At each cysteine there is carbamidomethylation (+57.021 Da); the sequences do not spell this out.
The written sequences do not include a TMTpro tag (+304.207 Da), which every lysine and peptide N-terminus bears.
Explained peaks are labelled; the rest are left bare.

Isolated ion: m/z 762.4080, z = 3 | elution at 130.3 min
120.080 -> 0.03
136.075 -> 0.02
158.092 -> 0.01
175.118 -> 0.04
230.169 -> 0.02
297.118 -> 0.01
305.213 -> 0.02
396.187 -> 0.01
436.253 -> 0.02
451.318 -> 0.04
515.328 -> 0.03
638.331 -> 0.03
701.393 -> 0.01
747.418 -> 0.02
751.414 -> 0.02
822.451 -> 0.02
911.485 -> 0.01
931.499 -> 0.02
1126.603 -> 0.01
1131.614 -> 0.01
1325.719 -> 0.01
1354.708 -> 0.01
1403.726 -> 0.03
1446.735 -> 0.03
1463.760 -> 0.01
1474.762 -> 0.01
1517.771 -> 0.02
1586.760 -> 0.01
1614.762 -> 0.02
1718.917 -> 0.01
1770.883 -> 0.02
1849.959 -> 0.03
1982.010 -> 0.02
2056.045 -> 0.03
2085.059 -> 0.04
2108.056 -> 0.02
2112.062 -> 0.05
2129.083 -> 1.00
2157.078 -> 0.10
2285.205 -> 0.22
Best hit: no reliable match
Measured neutral mass: 2284.202 Da

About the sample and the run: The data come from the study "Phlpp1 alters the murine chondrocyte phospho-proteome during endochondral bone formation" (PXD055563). The specimen is from Mus musculus. Recorded for this sample: material: chondrocytes; extract: total protein (unenriched); fraction: 11. Enzymatic digestion was performed using trypsin. Spectrometer: Orbitrap Fusion Lumos.